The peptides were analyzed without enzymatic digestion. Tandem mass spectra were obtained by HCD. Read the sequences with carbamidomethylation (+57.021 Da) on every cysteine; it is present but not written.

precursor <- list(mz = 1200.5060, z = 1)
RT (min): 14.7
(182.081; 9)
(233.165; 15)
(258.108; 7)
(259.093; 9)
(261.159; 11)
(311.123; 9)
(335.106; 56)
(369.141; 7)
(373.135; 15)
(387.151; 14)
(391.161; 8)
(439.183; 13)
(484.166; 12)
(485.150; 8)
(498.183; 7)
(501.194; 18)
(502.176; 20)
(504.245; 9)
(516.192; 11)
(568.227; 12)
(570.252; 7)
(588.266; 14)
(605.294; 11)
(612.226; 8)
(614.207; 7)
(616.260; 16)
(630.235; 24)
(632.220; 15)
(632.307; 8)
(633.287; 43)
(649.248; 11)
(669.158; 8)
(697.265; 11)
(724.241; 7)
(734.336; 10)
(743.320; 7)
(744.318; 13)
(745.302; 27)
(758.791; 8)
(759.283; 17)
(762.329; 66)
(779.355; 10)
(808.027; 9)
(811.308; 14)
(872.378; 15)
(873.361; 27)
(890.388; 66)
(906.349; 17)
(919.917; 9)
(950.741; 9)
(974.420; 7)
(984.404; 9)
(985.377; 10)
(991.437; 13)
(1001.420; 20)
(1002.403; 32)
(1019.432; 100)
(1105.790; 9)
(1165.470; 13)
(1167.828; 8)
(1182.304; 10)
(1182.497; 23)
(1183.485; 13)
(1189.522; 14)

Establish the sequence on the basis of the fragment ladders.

The uncharged mass of the precursor at m/z 1200.5060 (1+) is 1199.499 Da.

The y ladder begins at 19.018 (water plus a proton) and is read from the C-terminus:
y1 182.081: +163.063 = Y
y2 311.123: +129.042 = E
y3 439.183: +128.060 = Q
y4 568.227: +129.044 = E
y5 697.265: +129.038 = E
y6 811.308: +114.043 = N
From the last y ion up to MH+: 389.20 = an open gap

The b ladder begins at 1.007 (a proton) and is read from the N-terminus:
b2 261.159: +260.152 = a gap that may be F + L/I (this step gives no order)
b4 504.245: +243.086 = a gap that may be D + Q, or E + N, or G + W (this step gives no order)
b5 633.287: +129.042 = E
b6 762.329: +129.042 = E
b7 890.388: +128.059 = Q
b8 1019.432: +129.044 = E
MH+ minus water minus the last b ion: 163.06 = Y

The complement of y 811.308 lies 129.05 from b 261.159: E

What the steps support is [260.152 Da]ENEEQEY; they leave the rest open.

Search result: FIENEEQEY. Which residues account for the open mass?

260.152 Da is FI, whose residues add up to 260.152.
Its calculated mass is 1199.498 Da, and the precursor gives 1199.499.

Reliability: 0.99
Interpreted peaks: y1 (182.081), a2 (233.165), internal EQ (258.108), internal EE (259.093), b2 (261.159), y2 (311.123), internal EEQ-H2O (369.141), internal ENE (373.135), internal EEQ (387.151), y3 (439.183), internal NEEQ (501.194), internal ENEE (502.176), b4 (504.245), internal EEQE (516.192), y4 (568.227), a5 (605.294), b5-NH3 (616.260), b5 (633.287), y5 (697.265), a6 (734.336), b6-H2O (744.318), b6-NH3 (745.302), b6 (762.329), y6 (811.308), b7-H2O (872.378), b7-NH3 (873.361), b7 (890.388), a8 (991.437), b8-H2O (1001.420), b8-NH3 (1002.403), b8 (1019.432), prec-H2O (1182.497), prec-NH3 (1183.485)